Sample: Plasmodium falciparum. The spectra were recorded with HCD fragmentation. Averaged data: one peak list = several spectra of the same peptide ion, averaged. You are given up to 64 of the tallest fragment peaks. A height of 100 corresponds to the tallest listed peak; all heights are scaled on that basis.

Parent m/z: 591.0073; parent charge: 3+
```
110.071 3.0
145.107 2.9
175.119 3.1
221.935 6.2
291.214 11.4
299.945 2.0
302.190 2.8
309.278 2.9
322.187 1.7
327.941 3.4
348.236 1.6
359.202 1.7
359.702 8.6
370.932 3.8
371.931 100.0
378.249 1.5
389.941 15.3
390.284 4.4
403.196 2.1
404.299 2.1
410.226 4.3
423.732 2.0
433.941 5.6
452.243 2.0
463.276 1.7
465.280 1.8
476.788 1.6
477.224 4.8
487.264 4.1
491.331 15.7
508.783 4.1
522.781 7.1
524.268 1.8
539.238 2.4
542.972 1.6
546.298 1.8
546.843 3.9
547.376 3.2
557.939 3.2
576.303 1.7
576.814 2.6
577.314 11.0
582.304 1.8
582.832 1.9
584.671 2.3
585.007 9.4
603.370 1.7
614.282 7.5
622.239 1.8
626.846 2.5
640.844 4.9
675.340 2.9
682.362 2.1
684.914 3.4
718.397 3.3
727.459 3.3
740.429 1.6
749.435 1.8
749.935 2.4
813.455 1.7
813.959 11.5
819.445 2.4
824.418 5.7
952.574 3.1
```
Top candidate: [iTRAQ4plex]-EESGK[iTRAQ4plex]PGAHVTVK[iTRAQ4plex] (99%)
Modifications: an iTRAQ 4-plex tag on the N-terminus, an iTRAQ 4-plex tag on K5 and an iTRAQ 4-plex tag on K13
Chemical formula: C69[13C]9H131N20[15N]3O23
Matched peaks: 110.071 is immonium H, 145.107 is cleaved tag, 291.214 is y1+, 390.284 is y2+, 403.196 is b2+, 410.226 is b5++, 476.788 is y8++, 487.264 is b7++, 491.331 is y3+, 522.781 is b8++, 546.298 is int. ESGK[iTRAQ4plex], 582.304 is b9-H2O++, 585.007 is p-H2O+++, 640.844 is b10++, 682.362 is b11-H2O++, 684.914 is y11++, 727.459 is y5+, 740.429 is y12-H2O++, 749.435 is y12++, 749.935 is y12++ isotope, 819.445 is b5+, 952.574 is y8+